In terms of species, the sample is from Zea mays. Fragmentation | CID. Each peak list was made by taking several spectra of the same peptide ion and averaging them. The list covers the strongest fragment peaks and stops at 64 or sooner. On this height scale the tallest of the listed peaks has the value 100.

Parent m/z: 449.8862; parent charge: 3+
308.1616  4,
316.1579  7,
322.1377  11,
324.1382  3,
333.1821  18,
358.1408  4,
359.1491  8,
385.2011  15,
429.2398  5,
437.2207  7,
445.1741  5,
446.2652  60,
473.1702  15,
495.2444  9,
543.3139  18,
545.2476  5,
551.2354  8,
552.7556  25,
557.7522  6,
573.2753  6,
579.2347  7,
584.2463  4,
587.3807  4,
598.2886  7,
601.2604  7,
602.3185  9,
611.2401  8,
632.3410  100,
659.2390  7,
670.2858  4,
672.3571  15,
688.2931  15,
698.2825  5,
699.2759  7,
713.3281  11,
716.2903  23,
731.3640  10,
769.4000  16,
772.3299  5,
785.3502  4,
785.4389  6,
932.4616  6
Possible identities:
* DKDGYHWLTGR: secure, 99%
Formula: C60H86N18O18; Calculated mass: 1346.6367 Da; Share of listed intensity explained: 70%; Bond coverage: 7 of 10; Order taken from the database: D1-K2, T9-R11
Annotation:
308.16 → y5-NH3^2
316.16 → y3-NH3
324.14 → internal HW
333.18 → y3
358.14 → internal GYH
359.15 → b3
385.20 → y6^2
429.24 → y4-NH3
437.22 → internal HWL
446.27 → y4
473.17 → internal DGYH
495.24 → y8^2
551.24 → a5
552.76 → y9^2
579.23 → b5
632.34 → y5
688.29 → a6
698.28 → b6-H2O
716.29 → b6
769.40 → y6
932.46 → y7